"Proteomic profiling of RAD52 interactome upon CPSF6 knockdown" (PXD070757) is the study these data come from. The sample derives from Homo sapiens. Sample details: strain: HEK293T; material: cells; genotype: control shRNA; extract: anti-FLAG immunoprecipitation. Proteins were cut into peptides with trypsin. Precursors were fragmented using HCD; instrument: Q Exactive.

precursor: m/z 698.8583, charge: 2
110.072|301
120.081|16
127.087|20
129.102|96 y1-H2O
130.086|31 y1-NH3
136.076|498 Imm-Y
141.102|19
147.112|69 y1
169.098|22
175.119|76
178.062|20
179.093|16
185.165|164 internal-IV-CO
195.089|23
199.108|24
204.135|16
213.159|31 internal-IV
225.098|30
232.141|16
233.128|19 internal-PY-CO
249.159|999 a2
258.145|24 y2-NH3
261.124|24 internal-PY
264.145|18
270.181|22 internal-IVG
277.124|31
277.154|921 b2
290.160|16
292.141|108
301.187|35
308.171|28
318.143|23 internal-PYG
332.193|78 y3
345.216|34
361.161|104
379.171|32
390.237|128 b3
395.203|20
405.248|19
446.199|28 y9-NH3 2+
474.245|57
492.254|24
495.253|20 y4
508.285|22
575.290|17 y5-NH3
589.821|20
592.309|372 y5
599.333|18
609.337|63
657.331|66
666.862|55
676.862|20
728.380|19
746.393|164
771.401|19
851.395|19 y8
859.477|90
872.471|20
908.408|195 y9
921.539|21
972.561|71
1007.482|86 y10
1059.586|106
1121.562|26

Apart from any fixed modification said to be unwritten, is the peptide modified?
The answer is no.

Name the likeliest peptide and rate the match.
{"LYIVGGSDPYGQK": "99%"}

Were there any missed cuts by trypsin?
Count: 0.

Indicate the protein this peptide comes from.
Influenza virus NS1A-binding protein (IVNS1ABP, Q9Y6Y0), residues 465 to 477.

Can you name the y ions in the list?
y1, y3, y4, y5, y8, y9 and y10.